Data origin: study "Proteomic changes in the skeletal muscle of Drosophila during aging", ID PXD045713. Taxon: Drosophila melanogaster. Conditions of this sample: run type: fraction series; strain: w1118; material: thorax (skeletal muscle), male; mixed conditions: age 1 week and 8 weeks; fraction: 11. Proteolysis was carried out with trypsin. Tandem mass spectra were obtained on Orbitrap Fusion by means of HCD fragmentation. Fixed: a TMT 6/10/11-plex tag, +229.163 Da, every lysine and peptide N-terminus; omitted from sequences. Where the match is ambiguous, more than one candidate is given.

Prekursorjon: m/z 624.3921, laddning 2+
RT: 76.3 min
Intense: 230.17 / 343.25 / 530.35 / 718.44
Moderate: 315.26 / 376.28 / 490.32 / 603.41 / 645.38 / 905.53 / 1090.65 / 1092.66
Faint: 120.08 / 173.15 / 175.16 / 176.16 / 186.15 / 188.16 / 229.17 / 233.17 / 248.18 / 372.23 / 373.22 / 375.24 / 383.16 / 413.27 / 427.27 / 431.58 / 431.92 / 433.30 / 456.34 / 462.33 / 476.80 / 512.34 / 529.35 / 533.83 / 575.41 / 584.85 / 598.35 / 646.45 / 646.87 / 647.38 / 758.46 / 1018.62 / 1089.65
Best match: LFIDPGK (prob. 99%)
Elemental formula: C54[13C]8H100N10[15N]2O14
Mass error: +0.4 ppm
Explained intensity: 84%
Backbone bonds with an ion: 6 of 6
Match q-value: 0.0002
Protein: H/ACA ribonucleoprotein complex subunit 1 (Gar1, Q7KVQ0)
Protein positions: 141-147
Protein's organism: Drosophila melanogaster
Assigned peaks:
- F immonium, 120.08
- cleaved tag, 230.17
- a(1)+, 315.26
- b(1)+, 343.25
- y(1)+, 376.28
- y(2)+, 433.30
- a(2)+, 462.33
- b(2)+, 490.32
- y(3)-H2O+, 512.34
- y(3)+, 530.35
- a(3)+, 575.41
- b(3)+, 603.41
- y(4)+, 645.38
- b(4)+, 718.44
- y(5)+, 758.46
- y(6)+, 905.53